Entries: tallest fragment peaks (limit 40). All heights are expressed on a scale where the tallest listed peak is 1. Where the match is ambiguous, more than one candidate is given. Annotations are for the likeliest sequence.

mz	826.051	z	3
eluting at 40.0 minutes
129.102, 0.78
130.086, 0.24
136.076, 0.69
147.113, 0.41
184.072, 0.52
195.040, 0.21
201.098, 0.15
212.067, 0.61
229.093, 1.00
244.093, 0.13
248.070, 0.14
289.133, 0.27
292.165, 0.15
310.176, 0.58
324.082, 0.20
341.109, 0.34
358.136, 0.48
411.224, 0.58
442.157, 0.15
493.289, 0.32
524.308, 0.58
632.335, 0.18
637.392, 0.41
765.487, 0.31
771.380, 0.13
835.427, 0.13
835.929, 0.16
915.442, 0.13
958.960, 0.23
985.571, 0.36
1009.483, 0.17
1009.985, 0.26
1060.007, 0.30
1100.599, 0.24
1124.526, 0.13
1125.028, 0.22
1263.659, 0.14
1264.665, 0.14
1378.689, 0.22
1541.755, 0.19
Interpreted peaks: 147.113 y1+ | 310.176 y2+ | 411.224 y3+ | 524.308 y4+ | 637.392 y5+ | 765.487 y6+ | 985.571 y8+ | 493.289 y8++ | 1100.599 y9+ | 1263.659 y10+ | 632.335 y10++ | 1378.689 y11+ | 1541.755 y12+ | 771.380 y12++ | 835.427 y13++ | 915.442 y14++ | 958.960 y15++ | 1009.483 y16++ | 1060.007 y17++ | 1124.526 y18++ | 229.093 b2+ | 358.136 b3+ | 129.102 y1-H2O+ | 130.086 y1-NH3+ | 292.165 y2-H2O+ | 212.067 b2-NH3+ | 341.109 b3-NH3+ | 442.157 b4-NH3+ | 201.098 a2+ | 244.093 int. NE | 248.070 int. SC[Carbamidomethyl] | 289.133 int. C[Carbamidomethyl]K | 136.076 Y immonium | 835.929 y13++ 13C | 1009.985 y16++ 13C | 1125.028 y18++ 13C | 1264.665 y10+ 13C
Best candidate: NNETTSC[Carbamidomethyl]KYDYDGYKILTYK (very strong)
Calculated monoisotopic mass: 2475.1264 Da | Matched intensity: 93% | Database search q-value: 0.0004 | From protein: Metal-binding protein ZinT (zinT, P76344) | Location: 120-139 | Species: Escherichia coli | Measured neutral mass: 2475.131 Da

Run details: Sample organism: Escherichia coli. Sample details: run type: fraction series; strain: K12; material: cells; treatment: photo-leucine labelling and in-cell UV crosslinking; dose: 0.75 mM photo-leucine; time: 22 h growth; medium: M9 minimal medium with 0.2% glucose; extract: membrane fraction, crosslinked peptides enriched by SCX and SEC; fraction: SCX20_SEC10. Enzymatic digestion was performed using trypsin. MS instrument: Orbitrap Fusion Lumos.